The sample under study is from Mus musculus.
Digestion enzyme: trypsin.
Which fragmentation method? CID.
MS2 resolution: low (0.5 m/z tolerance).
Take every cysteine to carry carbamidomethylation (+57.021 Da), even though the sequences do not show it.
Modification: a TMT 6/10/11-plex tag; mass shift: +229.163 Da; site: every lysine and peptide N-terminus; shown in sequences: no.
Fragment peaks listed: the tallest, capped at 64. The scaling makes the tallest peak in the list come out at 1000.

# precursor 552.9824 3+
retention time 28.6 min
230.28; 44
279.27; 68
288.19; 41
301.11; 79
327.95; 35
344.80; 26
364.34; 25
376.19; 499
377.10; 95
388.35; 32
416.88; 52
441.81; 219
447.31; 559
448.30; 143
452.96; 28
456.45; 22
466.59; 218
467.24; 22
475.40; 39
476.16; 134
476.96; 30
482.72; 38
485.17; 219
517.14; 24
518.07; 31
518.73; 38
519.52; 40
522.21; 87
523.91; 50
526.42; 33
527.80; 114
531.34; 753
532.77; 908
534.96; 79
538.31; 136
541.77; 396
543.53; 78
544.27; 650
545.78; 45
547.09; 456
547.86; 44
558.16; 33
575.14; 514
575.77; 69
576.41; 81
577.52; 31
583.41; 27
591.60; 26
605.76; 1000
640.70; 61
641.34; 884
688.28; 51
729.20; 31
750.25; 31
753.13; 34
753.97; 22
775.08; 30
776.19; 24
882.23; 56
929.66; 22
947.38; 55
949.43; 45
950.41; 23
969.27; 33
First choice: SHEAVESLQAK
How sure: confident
Elemental formula: C66[13C]8H123N17[15N]2O23 | Calculated mass: 1655.9248 Da | Matched intensity: 63% | Cleavages seen: 7 of 10 | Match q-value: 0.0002 | Protein match: MKIAA4127 protein (Bltp3a, Q570Z6) | Species: Mus musculus | Precursor neutral mass: 1655.925 Da | Stretches of unproven order: S1-E3, A4-V5
Ion assignments:
605.76 b9++
532.77 b8-H2O++
641.34 b10++
447.31 y2
575.14 y3
376.19 y1
547.09 parent-H2O+++
541.77 b8++
441.81 b6++
485.17 b7++
448.30 y2 isotope
538.31 y8++
476.16 b7-H2O++
688.28 y4
388.35 y5++
452.96 y6++
583.41 b3